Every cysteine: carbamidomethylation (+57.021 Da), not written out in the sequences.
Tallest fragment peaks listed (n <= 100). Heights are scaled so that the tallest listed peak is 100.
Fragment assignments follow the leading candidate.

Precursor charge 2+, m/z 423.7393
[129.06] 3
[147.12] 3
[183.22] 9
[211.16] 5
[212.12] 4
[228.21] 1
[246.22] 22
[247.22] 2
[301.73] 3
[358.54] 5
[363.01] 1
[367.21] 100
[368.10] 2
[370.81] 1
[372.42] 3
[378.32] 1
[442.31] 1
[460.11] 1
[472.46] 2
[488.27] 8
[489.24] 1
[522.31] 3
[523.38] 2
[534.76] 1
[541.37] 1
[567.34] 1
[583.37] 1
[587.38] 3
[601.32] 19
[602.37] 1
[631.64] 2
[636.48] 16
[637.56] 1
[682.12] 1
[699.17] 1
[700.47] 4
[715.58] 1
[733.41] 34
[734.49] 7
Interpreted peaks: y1 at 147.12, y2 at 246.22, y4 at 522.31, y5 at 636.48, y6 at 733.41, y6++ at 367.21, b2 at 211.16, b5 at 601.32, b6 at 700.47, y1-H2O at 129.06, a2 at 183.22, b5 isotope at 602.37, y5 isotope at 637.56, y6 isotope at 734.49
Proposed peptide: LPNFEVK
Probability: 99%
Modified residues: none
Formula: C40H63N9O11
Calculated monoisotopic mass: 845.4647 Da
Explained intensity: 81%
Cleavages seen: 5 of 6
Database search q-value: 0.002
Neutral mass: 845.464 Da
Specificity: one end was not made by the enzyme
Stretches of unproven order: F4-E5

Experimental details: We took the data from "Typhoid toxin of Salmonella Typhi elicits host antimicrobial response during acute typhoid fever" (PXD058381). The sample was sourced from Homo sapiens. Sample conditions: material: blood plasma, immunodepleted of 14 abundant proteins. Enzyme used for proteolysis: trypsin. Note that the data were acquired on LTQ Orbitrap Elite with CID fragmentation. The fragment scans are low resolution (about ±0.5 m/z).